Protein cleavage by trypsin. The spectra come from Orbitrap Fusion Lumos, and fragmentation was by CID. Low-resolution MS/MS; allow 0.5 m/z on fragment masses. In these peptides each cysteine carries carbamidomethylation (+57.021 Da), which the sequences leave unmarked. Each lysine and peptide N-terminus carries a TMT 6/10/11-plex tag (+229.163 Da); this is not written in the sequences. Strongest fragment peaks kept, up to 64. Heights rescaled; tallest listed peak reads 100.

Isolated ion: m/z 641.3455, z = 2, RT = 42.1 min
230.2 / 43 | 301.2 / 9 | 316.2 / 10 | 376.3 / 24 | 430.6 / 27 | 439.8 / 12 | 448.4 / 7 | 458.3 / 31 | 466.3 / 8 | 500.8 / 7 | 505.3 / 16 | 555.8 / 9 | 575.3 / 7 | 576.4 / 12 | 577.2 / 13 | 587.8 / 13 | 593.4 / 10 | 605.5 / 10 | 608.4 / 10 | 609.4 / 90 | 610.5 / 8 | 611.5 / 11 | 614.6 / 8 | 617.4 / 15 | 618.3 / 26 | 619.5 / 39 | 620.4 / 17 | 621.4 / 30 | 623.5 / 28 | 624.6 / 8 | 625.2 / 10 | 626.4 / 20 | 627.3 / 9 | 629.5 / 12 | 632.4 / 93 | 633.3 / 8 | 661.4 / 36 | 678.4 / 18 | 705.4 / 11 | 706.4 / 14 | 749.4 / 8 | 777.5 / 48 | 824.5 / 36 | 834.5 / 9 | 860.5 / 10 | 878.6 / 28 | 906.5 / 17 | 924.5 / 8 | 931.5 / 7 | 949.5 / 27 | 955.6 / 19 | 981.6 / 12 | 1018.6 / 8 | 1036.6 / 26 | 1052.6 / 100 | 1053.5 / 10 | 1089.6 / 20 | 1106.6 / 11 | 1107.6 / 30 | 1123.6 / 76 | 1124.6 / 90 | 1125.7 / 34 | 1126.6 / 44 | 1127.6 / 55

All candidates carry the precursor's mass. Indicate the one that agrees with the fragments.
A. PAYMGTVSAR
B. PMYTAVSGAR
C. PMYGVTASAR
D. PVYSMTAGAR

PMYGVTASAR, listed as C. Matching b and y ions: 5 for A, 7 for B, 12 for C and 3 for D.

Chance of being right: 99%
Ion assignments: y3-NH3 at 316.2 | b2 at 458.3 | y5 at 505.3 | a3 at 593.4 | b3 at 621.4 | precursor-H2O++ at 632.4 | y7 at 661.4 | b4 at 678.4 | a5 at 749.4 | b5 at 777.5 | y8 at 824.5 | b6-H2O at 860.5 | b6 at 878.6 | b7-H2O at 931.5 | b7 at 949.5 | y9 at 955.6 | b8-H2O at 1018.6 | b8 at 1036.6 | b9-H2O at 1089.6 | b9 at 1107.6